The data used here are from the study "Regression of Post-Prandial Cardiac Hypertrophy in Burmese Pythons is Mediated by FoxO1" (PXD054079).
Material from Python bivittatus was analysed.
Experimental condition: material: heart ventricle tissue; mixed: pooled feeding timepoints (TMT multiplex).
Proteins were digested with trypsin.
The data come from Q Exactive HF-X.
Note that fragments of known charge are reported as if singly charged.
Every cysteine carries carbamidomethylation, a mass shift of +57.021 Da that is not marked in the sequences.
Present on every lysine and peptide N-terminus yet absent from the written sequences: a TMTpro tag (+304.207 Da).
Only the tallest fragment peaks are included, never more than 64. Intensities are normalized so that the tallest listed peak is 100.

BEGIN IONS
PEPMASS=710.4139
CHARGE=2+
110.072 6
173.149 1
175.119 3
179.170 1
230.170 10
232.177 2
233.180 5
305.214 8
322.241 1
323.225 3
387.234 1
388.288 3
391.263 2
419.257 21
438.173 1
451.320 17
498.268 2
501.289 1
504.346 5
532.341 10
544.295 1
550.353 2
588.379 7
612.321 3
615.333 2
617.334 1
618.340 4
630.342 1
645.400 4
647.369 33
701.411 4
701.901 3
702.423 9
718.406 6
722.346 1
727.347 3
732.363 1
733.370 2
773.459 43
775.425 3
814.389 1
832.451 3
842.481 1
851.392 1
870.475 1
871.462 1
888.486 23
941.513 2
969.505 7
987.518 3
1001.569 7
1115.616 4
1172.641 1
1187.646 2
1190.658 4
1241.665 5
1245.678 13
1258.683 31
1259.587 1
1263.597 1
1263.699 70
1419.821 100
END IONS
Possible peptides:
* NIN(+0.98)AGGHK - secure
PTMs: deamidation on N3 | Intensity explained: 63% | Bond coverage: 7 of 7 | Precursor neutral mass: 1418.813 Da | Residues whose order the peaks leave open: none
Annotated peaks: 110.072 imm(H); 305.214 cleaved tag; 387.234 y5^2+; 391.263 a1; 419.257 b1; 451.320 y1; 501.289 y7^2+; 504.346 a2; 532.341 b2; 588.379 y2; 630.342 b3-NH3; 645.400 y3; 647.369 b3; 701.411 precursor-H2O^2+; 701.901 precursor-NH3^2+; 702.423 y4; 718.406 b4; 773.459 y5; 775.425 b5; 832.451 b6; 871.462 y6-NH3; 888.486 y6; 941.513 a7; 969.505 b7; 1001.569 y7; 1419.821 precursor